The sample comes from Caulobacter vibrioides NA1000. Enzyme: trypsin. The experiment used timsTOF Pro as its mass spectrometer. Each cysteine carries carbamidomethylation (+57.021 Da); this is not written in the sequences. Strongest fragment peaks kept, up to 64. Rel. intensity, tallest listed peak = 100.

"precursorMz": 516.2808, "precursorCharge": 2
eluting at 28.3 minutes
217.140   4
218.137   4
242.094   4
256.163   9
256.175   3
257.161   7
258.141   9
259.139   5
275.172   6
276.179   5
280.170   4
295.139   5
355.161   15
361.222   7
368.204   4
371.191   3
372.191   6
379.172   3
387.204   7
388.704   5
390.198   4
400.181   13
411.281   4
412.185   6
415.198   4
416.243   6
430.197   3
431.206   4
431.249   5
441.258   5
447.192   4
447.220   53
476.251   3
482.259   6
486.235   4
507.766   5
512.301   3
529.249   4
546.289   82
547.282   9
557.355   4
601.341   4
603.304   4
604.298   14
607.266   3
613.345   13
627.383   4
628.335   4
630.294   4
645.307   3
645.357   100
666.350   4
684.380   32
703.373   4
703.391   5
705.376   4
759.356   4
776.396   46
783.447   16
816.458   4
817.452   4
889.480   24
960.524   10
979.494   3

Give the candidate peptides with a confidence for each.
AALMVVGDQK [99%]

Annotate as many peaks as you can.
256.163 b3+; 257.161 y2-H2O+; 258.141 y2-NH3+; 275.172 y2+; 371.191 internal VVGD; 372.191 y3-H2O+; 387.204 b4+; 388.704 y7++; 390.198 y3+; 400.181 internal VGDQ; 430.197 y4-NH3+; 447.220 y4+; 507.766 parent-NH3++; 546.289 y5+; 628.335 y6-NH3+; 645.357 y6+; 776.396 y7+; 889.480 y8+; 960.524 y9+

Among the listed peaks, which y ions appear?
y2, y3, y4, y5, y6, y7, y8 and y9.